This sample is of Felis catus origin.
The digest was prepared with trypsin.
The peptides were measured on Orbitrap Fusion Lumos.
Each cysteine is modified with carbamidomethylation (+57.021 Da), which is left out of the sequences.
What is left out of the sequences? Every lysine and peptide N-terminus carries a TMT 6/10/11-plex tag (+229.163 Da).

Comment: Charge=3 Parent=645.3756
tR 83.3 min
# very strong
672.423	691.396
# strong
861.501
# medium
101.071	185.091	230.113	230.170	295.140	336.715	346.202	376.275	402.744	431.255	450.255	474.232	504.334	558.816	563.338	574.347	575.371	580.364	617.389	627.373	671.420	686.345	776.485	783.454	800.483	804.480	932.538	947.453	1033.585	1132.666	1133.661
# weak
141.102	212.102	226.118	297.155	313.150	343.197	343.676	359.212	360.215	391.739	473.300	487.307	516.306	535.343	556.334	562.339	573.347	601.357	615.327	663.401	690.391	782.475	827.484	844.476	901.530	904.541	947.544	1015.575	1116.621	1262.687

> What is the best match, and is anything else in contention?
1) GYLQIGATTQPAQK	secure, 99%

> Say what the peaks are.
376.275 y1 +K
504.334 y2 +Q
575.371 y3 +A
672.423 y4 +P
336.715 y4^2
800.483 y5 +Q
901.530 y6 +T
450.255 b2 +GY
563.338 b3 +L
691.396 b4 +Q
804.480 b5 +I
861.501 b6 +G
932.538 b7 +A
1033.585 b8 +T
1262.687 b10 +TQ
487.307 y2-NH3
783.454 y5-NH3
844.476 b6-NH3
1015.575 b8-H2O
1116.621 b9-H2O
535.343 a3
663.401 a4
776.485 a5
904.541 a7
212.102 int TQ-H2O
226.118 int QP
230.113 int TQ
297.155 int QPA
343.197 int IGAT
101.071 imm(Q)
230.170 intact tag

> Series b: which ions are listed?
b2, b3, b4, b5, b6, b7, b8 and b10.

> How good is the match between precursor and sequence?
The calculated m/z comes out at 645.3752, for an error of +0.6 ppm.